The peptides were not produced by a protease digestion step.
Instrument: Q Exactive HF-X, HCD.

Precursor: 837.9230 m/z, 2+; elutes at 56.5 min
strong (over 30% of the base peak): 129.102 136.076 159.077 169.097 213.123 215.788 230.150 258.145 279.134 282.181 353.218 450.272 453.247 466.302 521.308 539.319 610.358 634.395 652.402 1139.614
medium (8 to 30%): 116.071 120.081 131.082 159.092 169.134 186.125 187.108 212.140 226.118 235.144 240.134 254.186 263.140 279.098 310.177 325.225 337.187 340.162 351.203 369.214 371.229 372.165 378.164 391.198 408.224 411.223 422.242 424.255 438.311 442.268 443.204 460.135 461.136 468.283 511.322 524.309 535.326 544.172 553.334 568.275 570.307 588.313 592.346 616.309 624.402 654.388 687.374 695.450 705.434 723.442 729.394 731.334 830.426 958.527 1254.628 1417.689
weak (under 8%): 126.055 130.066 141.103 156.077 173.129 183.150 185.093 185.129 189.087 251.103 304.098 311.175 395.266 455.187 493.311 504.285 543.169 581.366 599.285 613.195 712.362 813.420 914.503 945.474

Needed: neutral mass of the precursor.
1673.831 Da, where the mass equals 2 times (m/z − 1.00728).

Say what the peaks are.
131.082 a2
136.076 immonium Y
159.077 b2
230.150 a3
240.134 b3-H2O
258.145 b3
310.177 y2
340.162 internal PQN
378.164 internal VYD
391.198 internal NIY
411.223 y3
453.247 internal PQNI
455.187 internal DPQN
504.285 internal NIYI
524.309 y4
570.307 y9++
616.309 internal PQNIY
687.374 y5
729.394 internal PQNIYI
914.503 y7
1139.614 y9
1254.628 y10
1417.689 y11

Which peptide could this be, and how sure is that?
SAVYDPQNIYITKY 99%

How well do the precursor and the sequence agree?
Calculated m/z 837.9223 implies an error of +0.8 ppm.

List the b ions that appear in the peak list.
b2 and b3.

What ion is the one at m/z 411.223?
The ion y3 gives the peak at m/z 411.223; it corresponds to the last 3 residues (TKY), charge 1+.

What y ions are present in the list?
y2, y3, y4, y5, y7, y9, y10 and y11.